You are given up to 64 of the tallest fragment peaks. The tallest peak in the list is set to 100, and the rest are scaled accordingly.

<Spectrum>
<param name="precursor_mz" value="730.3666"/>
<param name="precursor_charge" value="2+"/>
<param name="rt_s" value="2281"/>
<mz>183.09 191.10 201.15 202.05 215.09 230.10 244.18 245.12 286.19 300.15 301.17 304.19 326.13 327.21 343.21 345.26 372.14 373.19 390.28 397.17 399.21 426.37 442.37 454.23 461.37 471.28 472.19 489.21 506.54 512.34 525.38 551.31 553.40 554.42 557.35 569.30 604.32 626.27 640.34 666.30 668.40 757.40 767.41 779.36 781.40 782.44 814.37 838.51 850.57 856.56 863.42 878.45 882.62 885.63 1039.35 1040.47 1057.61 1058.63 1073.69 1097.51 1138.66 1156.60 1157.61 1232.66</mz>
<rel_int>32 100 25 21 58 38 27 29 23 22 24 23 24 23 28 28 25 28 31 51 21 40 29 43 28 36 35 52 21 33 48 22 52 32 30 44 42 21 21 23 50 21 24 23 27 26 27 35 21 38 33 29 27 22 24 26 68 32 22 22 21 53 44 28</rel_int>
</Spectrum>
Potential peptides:
- STSNVDPLADGVLTA (confidence 0.99)
Chemical formula: C61H102N16O25; Error: -1.1 ppm; Backbone bonds with an ion: 8 of 14; Observed mass: 1458.719 Da; Cleavage: one end was not made by the enzyme
Annotated peaks: 191.10 y2 | 286.19 y3-H2O | 304.19 y3 | 372.14 b4-H2O | 373.19 b4-NH3 | 390.28 b4 | 442.37 y5-H2O | 461.37 a5 | 471.28 b5-H2O | 489.21 b5 | 557.35 y6-H2O | 604.32 b6 | 814.37 b8 | 856.56 y9 | 885.63 b9 | 1040.47 b11-NH3 | 1057.61 b11 | 1058.63 b11 M+1 | 1138.66 b12-H2O | 1156.60 b12 | 1157.61 b12 M+1

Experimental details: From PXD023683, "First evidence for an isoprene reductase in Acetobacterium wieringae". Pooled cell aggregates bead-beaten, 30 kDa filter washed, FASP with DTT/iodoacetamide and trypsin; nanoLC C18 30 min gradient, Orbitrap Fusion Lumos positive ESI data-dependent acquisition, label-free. Experimental condition: organism: enrichment culture (Acetobacterium wieringae and Comamonas sp.); material: cells; medium: H2/bicarbonate minimal medium; treatment: no isoprene; time: 10 days. The peptides result from digestion with trypsin. For these measurements the instrument was Orbitrap Fusion Lumos and fragmentation was done by HCD. Expect fragment mass errors of up to 0.5 m/z.